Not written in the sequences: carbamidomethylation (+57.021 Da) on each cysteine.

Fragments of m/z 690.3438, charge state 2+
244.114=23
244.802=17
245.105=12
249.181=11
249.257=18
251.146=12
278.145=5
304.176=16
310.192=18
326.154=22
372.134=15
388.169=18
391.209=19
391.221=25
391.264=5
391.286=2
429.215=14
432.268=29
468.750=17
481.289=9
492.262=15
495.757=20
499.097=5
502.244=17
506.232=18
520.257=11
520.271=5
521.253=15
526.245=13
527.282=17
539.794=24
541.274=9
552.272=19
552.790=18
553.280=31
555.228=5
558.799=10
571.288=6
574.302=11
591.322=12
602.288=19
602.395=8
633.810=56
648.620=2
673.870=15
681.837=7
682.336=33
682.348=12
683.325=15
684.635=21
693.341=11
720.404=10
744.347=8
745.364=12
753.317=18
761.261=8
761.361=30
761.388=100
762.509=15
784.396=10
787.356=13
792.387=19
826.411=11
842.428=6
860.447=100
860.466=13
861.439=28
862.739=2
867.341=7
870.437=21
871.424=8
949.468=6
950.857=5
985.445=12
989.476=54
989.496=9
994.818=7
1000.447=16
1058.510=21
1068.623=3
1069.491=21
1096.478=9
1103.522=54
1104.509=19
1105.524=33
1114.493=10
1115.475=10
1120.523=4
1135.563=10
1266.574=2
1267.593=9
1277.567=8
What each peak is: y6 761.388, y7 860.447, y8 989.496, y9 1103.522, y9++ 552.272, y10 1266.574, y10++ 633.810, y6-NH3 744.347, y7-H2O 842.428, b5-NH3 602.288, b9-H2O 1058.510, precursor-NH3++ 681.837
Match: LYNEVAEEKER (98%)
Elemental formula: C59H94N16O22 | Theoretical neutral mass: 1378.6729 Da | Intensity explained: 26% | Bonds covered: 5 of 10 | Source protein: Centrosomal protein of 131 kDa (Cep131, Q62036) | Position in protein: 773-783 | Taxon: Mus musculus | Neutral mass: 1378.673 Da

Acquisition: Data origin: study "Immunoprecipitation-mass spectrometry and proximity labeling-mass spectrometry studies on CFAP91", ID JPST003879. The sample was prepared from Mus musculus. The study asks which proteins interact with or lie close to the radial spoke 3 protein CFAP91 in mouse testis and sperm. Testis lysates from wild-type mice and from Cfap91 knockout mice rescued with a CFAP91-BioID2-3xFLAG transgene were immunoprecipitated with anti-FLAG. Sperm from the same genotypes were biotin-labelled and streptavidin pull-downs were analysed by LC-MS/MS. Sample details: method: nanoLC-MS/MS, timsTOF Pro. Proteins were subjected to digestion with trypsin.